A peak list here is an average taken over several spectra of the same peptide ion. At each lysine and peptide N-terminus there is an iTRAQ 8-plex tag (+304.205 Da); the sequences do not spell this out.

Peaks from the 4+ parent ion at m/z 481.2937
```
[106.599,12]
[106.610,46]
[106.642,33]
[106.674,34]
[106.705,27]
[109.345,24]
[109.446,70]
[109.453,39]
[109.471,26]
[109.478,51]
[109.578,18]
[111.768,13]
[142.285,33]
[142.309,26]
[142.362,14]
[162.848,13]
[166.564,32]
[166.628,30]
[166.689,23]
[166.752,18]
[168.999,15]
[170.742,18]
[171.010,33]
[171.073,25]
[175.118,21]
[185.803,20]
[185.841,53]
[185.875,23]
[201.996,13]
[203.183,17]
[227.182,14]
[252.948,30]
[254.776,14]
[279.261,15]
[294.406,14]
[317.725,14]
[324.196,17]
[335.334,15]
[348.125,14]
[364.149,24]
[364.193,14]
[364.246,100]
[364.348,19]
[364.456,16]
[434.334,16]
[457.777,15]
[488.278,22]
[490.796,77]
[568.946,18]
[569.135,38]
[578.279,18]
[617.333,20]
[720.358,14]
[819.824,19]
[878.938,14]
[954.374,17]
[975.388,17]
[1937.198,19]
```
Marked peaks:
y1 +R 175.118
y4 +ALE 488.278
y5 +E 617.333
b4 2+ 490.796
Suggested sequence: KGADILVEALER
Estimated confidence: 90%
Other possibilities: none found
Modified residues: only the fixed ones
Molecular formula: C71[13C]14H148N22[15N]2O25
Monoisotopic mass: 1921.1458 Da
Taxon: Arabidopsis thaliana
Residues the ladder does not order: K1-D4, I5-V7, A9-E11

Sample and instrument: The biological material was derived from Arabidopsis thaliana. Fragmentation | HCD.